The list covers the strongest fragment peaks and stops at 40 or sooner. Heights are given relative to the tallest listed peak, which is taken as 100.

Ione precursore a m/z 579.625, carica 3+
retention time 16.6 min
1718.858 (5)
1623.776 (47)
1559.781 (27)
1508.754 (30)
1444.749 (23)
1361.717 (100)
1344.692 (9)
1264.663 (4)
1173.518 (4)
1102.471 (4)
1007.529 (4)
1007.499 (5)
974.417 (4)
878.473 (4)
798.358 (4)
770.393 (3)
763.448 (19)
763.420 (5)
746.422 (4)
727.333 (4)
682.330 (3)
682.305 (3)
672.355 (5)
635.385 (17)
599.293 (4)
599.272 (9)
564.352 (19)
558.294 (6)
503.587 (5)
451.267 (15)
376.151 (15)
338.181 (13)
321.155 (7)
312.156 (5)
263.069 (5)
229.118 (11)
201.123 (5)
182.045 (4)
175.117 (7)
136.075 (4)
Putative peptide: IDM(ox)PTREDQALIYR (confidence 99%)
Intensity explained: 92%
Bonds covered: 11 of 13
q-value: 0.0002
Observed mass: 1735.853 Da
Order not fixed by the main ion series: T5-E7
Fragment ions: 175.117 (y1); 338.181 (y2); 451.267 (y3); 564.352 (y4); 635.385 (y5); 763.448 (y6); 878.473 (y7); 1264.663 (y10); 1361.717 (y11); 1508.754 (y12); 503.587 (y12^3); 1623.776 (y13); 229.118 (b2); 376.151 (b3); 974.417 (b8); 1102.471 (b9); 1173.518 (b10); 321.155 (y2-17); 746.422 (y6-17); 1344.692 (y11-17); 672.355 (y11-18^2); 1444.749 (y12-64); 1559.781 (y13-64); 312.156 (b3-64); 201.123 (a2); 558.294 (precursor-64^3); 263.069 (internal DM(ox)); 599.272 (internal PTRED); 727.333 (internal PTREDQ); 136.075 (immonium Y)

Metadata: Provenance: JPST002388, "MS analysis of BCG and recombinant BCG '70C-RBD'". Sample conditions: organism: Mycobacterium bovis BCG; medium: Sauton medium; extract: SDS-PAGE gel band, in-gel trypsin digest. Digestion: trypsin. The instrument in this experiment was TripleTOF 5600.